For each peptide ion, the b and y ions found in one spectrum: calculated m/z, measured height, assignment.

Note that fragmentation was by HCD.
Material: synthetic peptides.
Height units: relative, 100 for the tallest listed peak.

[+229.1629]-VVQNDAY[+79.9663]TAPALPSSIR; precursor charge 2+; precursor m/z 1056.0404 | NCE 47
BEGIN PEAKS
175.119 | 46 y1
288.203 | 9 y2
329.239 | 100 b1
375.235 | 8 y3
428.307 | 37 b2
462.267 | 4 y4
556.366 | 15 b3
559.320 | 26 y5
670.409 | 6 b4
672.404 | 7 y6
743.441 | 1 y7
785.435 | 23 b5
840.494 | 12 y8
856.473 | 11 b6
911.531 | 4 y9
1012.579 | 3 y10
1099.502 | 2 b7
END PEAKS

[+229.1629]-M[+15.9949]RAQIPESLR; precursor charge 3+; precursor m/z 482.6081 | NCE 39
BEGIN PEAKS
175.119 | 66 y1
267.157 | 3 b2(2+)
288.203 | 4 y2
301.169 | 28 y5(2+)
302.676 | 2 b3(2+)
366.705 | 4 b4(2+)
375.235 | 33 y3
423.247 | 4 b5(2+)
533.307 | 3 b2
535.309 | 31 y9(2+)
536.295 | 10 b7(2+)
579.811 | 7 b8(2+)
601.330 | 100 y5
604.344 | 18 b3
636.353 | 1 b9(2+)
714.414 | 8 y6
842.473 | 3 y7
913.510 | 4 y8
END PEAKS

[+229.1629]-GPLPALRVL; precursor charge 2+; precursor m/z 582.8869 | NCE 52
BEGIN PEAKS
132.102 | 3 y1
231.170 | 7 y2
287.192 | 45 b1
384.244 | 14 b2
387.271 | 7 y3
467.805 | 1 b7(2+)
497.328 | 100 b3
500.355 | 3 y4
571.393 | 2 y5
594.381 | 6 b4
665.418 | 29 b5
668.445 | 10 y6
778.502 | 4 b6
781.529 | 2 y7
878.582 | 2 y8
END PEAKS

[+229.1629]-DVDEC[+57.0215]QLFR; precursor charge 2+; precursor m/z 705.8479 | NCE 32
BEGIN PEAKS
175.119 | 64 y1
322.187 | 7 y2
345.197 | 50 b1
435.271 | 7 y3
444.266 | 14 b2
559.292 | 100 b3
563.330 | 7 y4
688.335 | 50 b4
723.361 | 36 y5
848.366 | 29 b5
852.403 | 93 y6
967.430 | 21 y7
976.424 | 64 b6
1066.499 | 50 y8
1089.508 | 43 b7
1236.577 | 29 b8
END PEAKS

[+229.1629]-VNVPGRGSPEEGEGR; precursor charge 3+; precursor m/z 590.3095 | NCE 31
BEGIN PEAKS
175.119 | 18 y1
232.140 | 95 y2
329.239 | 15 b1
361.183 | 1 y3
387.175 | 19 y7(2+)
418.204 | 29 y4
426.766 | 25 b6(2+)
430.691 | 1 y8(2+)
443.282 | 22 b2
455.277 | 5 b7(2+)
498.793 | 10 b8(2+)
542.350 | 38 b3
547.247 | 22 y5
611.841 | 33 b10(2+)
614.289 | 12 y12(2+)
663.823 | 6 y13(2+)
676.362 | 36 b11(2+)
696.424 | 4 b5
704.873 | 16 b12(2+)
720.845 | 24 y14(2+)
769.394 | 100 b13(2+)
773.342 | 31 y7
797.905 | 20 b14(2+)
860.374 | 5 y8
917.396 | 25 y9
END PEAKS

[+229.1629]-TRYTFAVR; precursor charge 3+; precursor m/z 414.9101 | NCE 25
BEGIN PEAKS
175.119 | 81 y1
244.163 | 36 b2(2+)
246.650 | 7 y4(2+)
274.187 | 10 y2
325.695 | 3 b3(2+)
331.218 | 4 b1
345.224 | 38 y3
376.219 | 9 b4(2+)
449.753 | 14 b5(2+)
456.756 | 3 y7(2+)
485.271 | 88 b6(2+)
492.293 | 57 y4
534.806 | 100 b7(2+)
593.341 | 24 y5
756.404 | 23 y6
969.536 | 16 b6
END PEAKS

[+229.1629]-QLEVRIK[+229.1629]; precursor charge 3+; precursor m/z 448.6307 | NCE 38
BEGIN PEAKS
323.234 | 3 y3(2+)
358.229 | 32 b1
372.768 | 100 y4(2+)
376.276 | 40 y1
428.266 | 14 b5(2+)
471.313 | 30 b2
484.808 | 1 b6(2+)
489.360 | 31 y2
600.355 | 55 b3
699.424 | 5 b4
986.656 | 1 y6
END PEAKS

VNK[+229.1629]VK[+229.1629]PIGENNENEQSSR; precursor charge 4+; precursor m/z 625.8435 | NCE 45
BEGIN PEAKS
175.119 | 43 y1
214.119 | 11 b2
262.151 | 22 y2
286.192 | 10 b3(2+)
349.183 | 42 y3
375.590 | 2 b6(3+)
477.242 | 49 y4
514.355 | 100 b5(2+)
562.881 | 7 b6(2+)
571.377 | 44 b3
606.284 | 31 y5
619.423 | 11 b7(2+)
647.934 | 7 b8(2+)
670.445 | 22 b4
712.456 | 10 b9(2+)
720.327 | 56 y6
769.477 | 9 b10(2+)
826.498 | 3 b11(2+)
849.370 | 14 y7
963.413 | 5 y8
1027.703 | 3 b5
1077.456 | 3 y9
1263.520 | 3 y11
1473.656 | 1 y13
END PEAKS

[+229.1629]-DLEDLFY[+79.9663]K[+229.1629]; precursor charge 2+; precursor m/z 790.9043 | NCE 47
BEGIN PEAKS
345.197 | 100 b1
376.276 | 37 y1
458.281 | 15 b2
587.324 | 18 b3
619.305 | 8 y2
702.351 | 83 b4
766.374 | 6 y3
815.435 | 12 b5
879.458 | 4 y4
962.503 | 4 b6
END PEAKS

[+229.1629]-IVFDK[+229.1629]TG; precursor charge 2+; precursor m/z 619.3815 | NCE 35
BEGIN PEAKS
343.254 | 87 b1
442.323 | 50 b2
531.342 | 20 b5(2+)
534.345 | 100 y3
581.865 | 17 b6(2+)
589.391 | 18 b3
649.372 | 21 y4
704.418 | 68 b4
796.440 | 43 y5
895.509 | 61 y6
END PEAKS

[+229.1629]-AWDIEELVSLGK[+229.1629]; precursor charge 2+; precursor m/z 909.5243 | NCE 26
BEGIN PEAKS
301.207 | 32 b1
376.276 | 20 y1
433.297 | 57 y2
487.287 | 18 b2
546.381 | 16 y3
602.314 | 100 b3
633.413 | 66 y4
715.398 | 23 b4
732.482 | 29 y5
844.440 | 26 b5
845.566 | 20 y6
973.483 | 24 b6
1086.567 | 29 b7
1103.651 | 23 y8
1185.635 | 42 b8
1216.735 | 61 y9
1272.667 | 16 b9
1331.762 | 15 y10
1385.751 | 6 b10
1442.773 | 8 b11
1517.841 | 20 y11
END PEAKS

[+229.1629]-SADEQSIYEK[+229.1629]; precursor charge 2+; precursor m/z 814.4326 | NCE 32
BEGIN PEAKS
317.202 | 22 b1
376.276 | 59 y1
388.239 | 15 b2
503.266 | 100 b3
505.318 | 31 y2
632.309 | 31 b4
668.382 | 59 y3
760.367 | 27 b5
781.466 | 19 y4
847.399 | 36 b6
868.498 | 32 y5
960.484 | 35 b7
996.556 | 22 y6
1123.547 | 20 b8
1125.599 | 57 y7
1240.626 | 13 y8
1252.589 | 33 b9
1311.663 | 17 y9
END PEAKS

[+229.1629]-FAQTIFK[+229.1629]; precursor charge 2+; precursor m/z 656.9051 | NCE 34
BEGIN PEAKS
376.276 | 79 y1
377.239 | 100 b1
448.276 | 72 b2
523.344 | 97 y2
576.334 | 66 b3
636.428 | 47 y3
677.382 | 63 b4
737.476 | 51 y4
790.466 | 46 b5
865.534 | 30 y5
936.572 | 57 y6
END PEAKS

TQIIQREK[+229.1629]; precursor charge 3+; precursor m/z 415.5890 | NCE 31
BEGIN PEAKS
230.114 | 17 b2
331.213 | 3 y3(2+)
343.198 | 1 b3
376.276 | 5 y1
395.243 | 15 y4(2+)
451.785 | 41 y5(2+)
505.318 | 4 y2
508.327 | 100 y6(2+)
572.356 | 16 y7(2+)
END PEAKS